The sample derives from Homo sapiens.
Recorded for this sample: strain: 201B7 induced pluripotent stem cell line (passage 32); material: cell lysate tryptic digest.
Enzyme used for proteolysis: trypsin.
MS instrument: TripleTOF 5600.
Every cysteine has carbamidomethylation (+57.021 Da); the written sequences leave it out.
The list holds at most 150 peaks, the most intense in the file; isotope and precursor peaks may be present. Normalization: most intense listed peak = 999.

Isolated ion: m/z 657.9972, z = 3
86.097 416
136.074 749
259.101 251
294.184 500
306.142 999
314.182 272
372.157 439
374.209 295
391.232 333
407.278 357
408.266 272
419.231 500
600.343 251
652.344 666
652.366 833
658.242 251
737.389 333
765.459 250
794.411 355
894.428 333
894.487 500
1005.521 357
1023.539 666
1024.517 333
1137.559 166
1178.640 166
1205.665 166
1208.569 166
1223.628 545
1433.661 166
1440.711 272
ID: AAYLLGCSLEELSSAIFK
Confidence: 99%
Molecular formula: C89H142N20O28S; Precursor error: -16.5 ppm; Intensity explained: 64%; Cleavages seen: 9 of 17; Stretches of unproven order: A1-Y3, G6-C7, S8-L9, S13-I16, F17-K18
What each peak is: 294.184 = y2 +FK, 652.366 = y6, 765.459 = y7 +L, 894.487 = y8 +E, 1023.539 = y9 +E, 1223.628 = y11 +SL, 1440.711 = y13 +GC, 306.142 = b3 +AAY, 419.231 = b4 +L, 1005.521 = y9-18, 1205.665 = y11-18, 391.232 = a4, 652.344 = prec-17^3+, 86.097 = immonium L/I, 136.074 = immonium Y